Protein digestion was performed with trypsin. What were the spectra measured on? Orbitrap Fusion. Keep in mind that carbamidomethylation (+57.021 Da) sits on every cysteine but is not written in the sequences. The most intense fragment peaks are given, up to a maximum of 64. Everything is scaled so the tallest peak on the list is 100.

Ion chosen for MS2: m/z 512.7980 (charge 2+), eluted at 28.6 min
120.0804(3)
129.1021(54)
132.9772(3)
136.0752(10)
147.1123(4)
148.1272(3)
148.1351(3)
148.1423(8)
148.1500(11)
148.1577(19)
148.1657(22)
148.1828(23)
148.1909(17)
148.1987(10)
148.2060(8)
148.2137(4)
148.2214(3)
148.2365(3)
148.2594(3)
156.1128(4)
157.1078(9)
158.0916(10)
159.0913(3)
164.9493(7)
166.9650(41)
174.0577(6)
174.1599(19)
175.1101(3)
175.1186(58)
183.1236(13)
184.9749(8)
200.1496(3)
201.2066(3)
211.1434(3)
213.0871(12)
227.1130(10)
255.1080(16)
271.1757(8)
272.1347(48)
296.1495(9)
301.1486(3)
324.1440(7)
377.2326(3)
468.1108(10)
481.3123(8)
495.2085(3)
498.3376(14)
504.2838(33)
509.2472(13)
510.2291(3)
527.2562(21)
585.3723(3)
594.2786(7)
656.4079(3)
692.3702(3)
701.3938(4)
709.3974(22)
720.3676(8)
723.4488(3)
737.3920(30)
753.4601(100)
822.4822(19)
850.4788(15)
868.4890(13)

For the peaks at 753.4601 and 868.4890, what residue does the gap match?
Measured gap 115.0289 versus residue mass 115.0269: a match to aspartate (D).

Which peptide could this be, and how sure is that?
* RDPASPLLR, probability 99%

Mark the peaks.
y1 +R at 175.1186; y4 +PLL at 498.3376; y5 +S at 585.3723; y6 +A at 656.4079; y7 +P at 753.4601; y7^2+ at 377.2326; y8 +D at 868.4890; b2 +RD at 272.1347; b5 +PAS at 527.2562; b7 +PL at 737.3920; b8 +L at 850.4788; y1-H2O at 157.1078; y1-NH3 at 158.0916; y2-NH3 at 271.1757; y4-NH3 at 481.3123; b2-NH3 at 255.1080; b5-H2O at 509.2472; b5-NH3 at 510.2291; b7-NH3 at 720.3676; a7 at 709.3974; a8 at 822.4822; precursor-NH3^2+ at 504.2838; int PL at 211.1434; int DP at 213.0871

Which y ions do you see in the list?
y1, y4, y5, y6, y7 and y8.